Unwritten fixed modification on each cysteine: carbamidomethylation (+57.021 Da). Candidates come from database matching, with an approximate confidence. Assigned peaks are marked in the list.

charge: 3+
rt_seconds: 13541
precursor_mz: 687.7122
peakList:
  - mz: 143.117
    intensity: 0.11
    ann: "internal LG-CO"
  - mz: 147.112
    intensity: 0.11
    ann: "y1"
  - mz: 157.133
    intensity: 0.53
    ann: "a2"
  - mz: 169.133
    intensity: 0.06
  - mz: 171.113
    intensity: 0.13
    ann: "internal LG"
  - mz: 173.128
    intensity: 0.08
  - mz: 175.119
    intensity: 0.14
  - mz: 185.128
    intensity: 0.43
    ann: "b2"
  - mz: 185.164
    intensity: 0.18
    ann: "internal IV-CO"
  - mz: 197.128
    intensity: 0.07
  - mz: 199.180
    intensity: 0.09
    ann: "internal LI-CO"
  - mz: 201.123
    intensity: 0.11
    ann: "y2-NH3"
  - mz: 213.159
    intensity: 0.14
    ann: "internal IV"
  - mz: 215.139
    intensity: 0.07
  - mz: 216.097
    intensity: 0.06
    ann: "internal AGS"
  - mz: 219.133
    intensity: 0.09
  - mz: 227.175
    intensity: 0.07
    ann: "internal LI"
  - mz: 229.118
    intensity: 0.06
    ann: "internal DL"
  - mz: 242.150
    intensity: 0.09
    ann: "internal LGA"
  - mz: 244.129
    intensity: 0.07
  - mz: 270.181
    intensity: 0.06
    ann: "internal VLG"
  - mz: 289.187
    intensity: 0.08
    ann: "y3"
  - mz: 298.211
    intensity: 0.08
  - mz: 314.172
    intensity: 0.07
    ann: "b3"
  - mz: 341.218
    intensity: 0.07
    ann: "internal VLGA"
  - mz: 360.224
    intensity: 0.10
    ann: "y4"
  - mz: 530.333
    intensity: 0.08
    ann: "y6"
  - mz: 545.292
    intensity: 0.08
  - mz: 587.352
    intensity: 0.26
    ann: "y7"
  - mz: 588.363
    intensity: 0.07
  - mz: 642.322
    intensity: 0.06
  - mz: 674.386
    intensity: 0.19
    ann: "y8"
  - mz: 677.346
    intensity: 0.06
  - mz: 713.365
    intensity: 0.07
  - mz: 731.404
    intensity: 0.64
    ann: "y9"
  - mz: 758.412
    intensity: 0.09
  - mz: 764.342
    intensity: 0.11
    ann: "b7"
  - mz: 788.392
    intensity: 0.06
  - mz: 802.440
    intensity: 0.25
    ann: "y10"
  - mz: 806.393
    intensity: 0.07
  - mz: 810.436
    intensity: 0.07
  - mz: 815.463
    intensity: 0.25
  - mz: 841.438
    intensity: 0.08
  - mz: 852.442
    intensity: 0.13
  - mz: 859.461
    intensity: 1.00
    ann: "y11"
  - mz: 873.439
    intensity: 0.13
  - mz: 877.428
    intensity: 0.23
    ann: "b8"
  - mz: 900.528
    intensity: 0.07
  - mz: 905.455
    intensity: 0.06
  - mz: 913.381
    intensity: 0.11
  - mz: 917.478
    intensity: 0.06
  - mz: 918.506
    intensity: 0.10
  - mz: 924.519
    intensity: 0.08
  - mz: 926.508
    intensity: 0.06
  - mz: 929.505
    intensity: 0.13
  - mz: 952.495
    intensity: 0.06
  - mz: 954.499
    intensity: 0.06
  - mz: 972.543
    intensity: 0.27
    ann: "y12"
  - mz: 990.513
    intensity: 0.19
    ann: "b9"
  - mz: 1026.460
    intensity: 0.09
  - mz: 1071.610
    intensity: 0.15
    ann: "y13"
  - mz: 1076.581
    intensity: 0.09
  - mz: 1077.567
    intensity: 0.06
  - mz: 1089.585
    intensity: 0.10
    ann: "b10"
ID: AIESTFDLIVLGAGSGGLAAAK - 0.99
Monoisotopic mass: 2060.1154 Da; Precursor error: -0.3 ppm; Intensity explained: 67%; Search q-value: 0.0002; Order taken from the database: A1-I2, S4-D7, G17-L18

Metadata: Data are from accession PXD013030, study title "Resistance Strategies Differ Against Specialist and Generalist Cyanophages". Recorded for this sample: organism: Synechococcus; treatment: uninfected. The peptides come from proteins digested with trypsin. The mass spectrometer used was Q Exactive, with HCD as the fragmentation method.